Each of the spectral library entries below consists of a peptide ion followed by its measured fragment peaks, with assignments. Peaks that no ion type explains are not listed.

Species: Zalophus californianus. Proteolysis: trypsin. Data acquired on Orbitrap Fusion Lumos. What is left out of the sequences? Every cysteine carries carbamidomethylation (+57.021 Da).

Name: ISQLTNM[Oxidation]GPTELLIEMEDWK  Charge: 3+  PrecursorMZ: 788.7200
mz 101.07 abund 421 Imm-Q
mz 102.05 abund 173 Imm-E
mz 129.10 abund 273 y(1)-H2O
mz 130.09 abund 147 y(1)-NH3
mz 147.11 abund 266 y(1)
mz 159.09 abund 441 Imm-W
mz 171.11 abund 210 internal PT-CO
mz 173.13 abund 137 a(2)
mz 181.10 abund 103 internal PT-H2O
mz 197.13 abund 99 internal LT-H2O
mz 199.11 abund 120 internal PT
mz 199.18 abund 304 internal LL-CO
mz 201.12 abund 189 b(2)
mz 215.14 abund 177 internal LT
mz 216.10 abund 230 y(3)-NH3 2+
mz 227.18 abund 161 internal LL
mz 233.10 abund 100 internal EM-CO
mz 243.08 abund 99 internal EM-H2O
mz 243.13 abund 255 internal EL
mz 261.09 abund 151 internal EM
mz 262.09 abund 123 internal NM[Oxidation]
mz 310.14 abund 95 internal PTE-H2O
mz 311.17 abund 300 b(3)-H2O
mz 316.17 abund 157 y(2)-NH3
mz 328.15 abund 158 internal PTE
mz 329.18 abund 331 b(3)
mz 333.19 abund 999 y(2)
mz 376.12 abund 283 internal MED
mz 442.27 abund 156 b(4)
mz 448.22 abund 350 y(3)
mz 505.16 abund 111 internal EMED
mz 525.31 abund 106 b(5)-H2O
mz 577.27 abund 251 y(4)
mz 708.31 abund 474 y(5)
mz 804.39 abund 138 b(7)
mz 819.34 abund 169 y(6)-H2O
mz 837.35 abund 630 y(6)
mz 861.41 abund 130 b(8)
mz 950.43 abund 773 y(7)
mz 1063.52 abund 380 y(8)
mz 1170.55 abund 95 b(11)-H2O
mz 1171.55 abund 140 b(11)-NH3
mz 1176.60 abund 110 y(9)
mz 1188.57 abund 168 b(11)
ID confidence: 99%

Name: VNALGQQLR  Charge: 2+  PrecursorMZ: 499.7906
mz 158.09 abund 82 y(1)-NH3
mz 175.12 abund 194 y(1)
mz 186.09 abund 96 internal NA
mz 186.12 abund 50 a(2)
mz 197.09 abund 104 b(2)-NH3
mz 214.12 abund 465 b(2)
mz 268.13 abund 45 b(3)-NH3
mz 285.16 abund 278 b(3)
mz 288.20 abund 51 y(2)
mz 299.17 abund 38 internal NAL
mz 357.72 abund 34 y(6) 2+
mz 399.24 abund 41 y(3)-NH3
mz 416.26 abund 48 y(3)
mz 544.32 abund 76 y(4)
mz 584.32 abund 45 y(5)-NH3
mz 601.34 abund 999 y(5)
mz 714.43 abund 434 y(6)
mz 785.47 abund 558 y(7)
mz 899.51 abund 197 y(8)
ID confidence: 99%